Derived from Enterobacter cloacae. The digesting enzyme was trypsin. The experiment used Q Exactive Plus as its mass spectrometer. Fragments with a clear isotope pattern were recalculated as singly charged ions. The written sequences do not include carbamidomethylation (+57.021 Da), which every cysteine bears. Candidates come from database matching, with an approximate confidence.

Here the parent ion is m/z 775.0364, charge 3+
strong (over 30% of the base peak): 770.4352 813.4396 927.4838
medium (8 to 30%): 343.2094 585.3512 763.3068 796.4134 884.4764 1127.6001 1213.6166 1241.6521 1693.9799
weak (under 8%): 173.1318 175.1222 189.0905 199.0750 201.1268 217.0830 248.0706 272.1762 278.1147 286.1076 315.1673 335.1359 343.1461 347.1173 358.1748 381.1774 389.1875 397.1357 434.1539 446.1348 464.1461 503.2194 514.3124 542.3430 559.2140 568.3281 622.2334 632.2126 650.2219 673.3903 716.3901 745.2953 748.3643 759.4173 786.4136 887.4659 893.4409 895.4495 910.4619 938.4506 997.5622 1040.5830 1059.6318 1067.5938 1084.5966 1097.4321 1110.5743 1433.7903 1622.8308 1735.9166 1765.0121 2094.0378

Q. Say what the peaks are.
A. y_1 +R (175.1222), y_3 +PA (343.2094), y_4 +K[Carbamyl] (514.3124), y_5 +A (585.3512), y_6 +M (716.3901), y_7 +P (813.4396), y_8 +N (927.4838), y_9 +I (1040.5830), y_10 +S (1127.6001), b_2 +DT (217.0830), b_4 +SC (464.1461), b_5 +W (650.2219), b_6 +I (763.3068), b_9 +YNG (1097.4321), y_5-NH3 (568.3281), y_7-NH3 (796.4134), y_8-NH3 (910.4619), y_10-NH3 (1110.5743), b_2-H2O (199.0750), b_3-H2O (286.1076), b_4-H2O (446.1348), b_5-H2O (632.2126), b_6-H2O (745.2953), a_2 (189.0905), a_5 (622.2334), internal SC (248.0706), internal YN (278.1147), internal SIN (315.1673), internal YNG (335.1359), internal NPM (343.1461), internal CW (347.1173), internal NGVS (358.1748), internal SCW (434.1539)

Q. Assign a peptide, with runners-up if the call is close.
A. DTSCWIYNGVSINPMAK[Carbamyl]PAR, 90%

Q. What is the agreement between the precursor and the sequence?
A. By calculation the m/z is 775.0368, which means an error of -0.5 ppm.

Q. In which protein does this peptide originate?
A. Arginine deiminase (arcA_5, A0A377MA78), residues 96 to 115; the same sequence is also encoded elsewhere (other genes: 1).

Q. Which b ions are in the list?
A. b2, b4, b5, b6 and b9.

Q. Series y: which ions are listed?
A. y1, y3, y4, y5, y6, y7, y8, y9 and y10.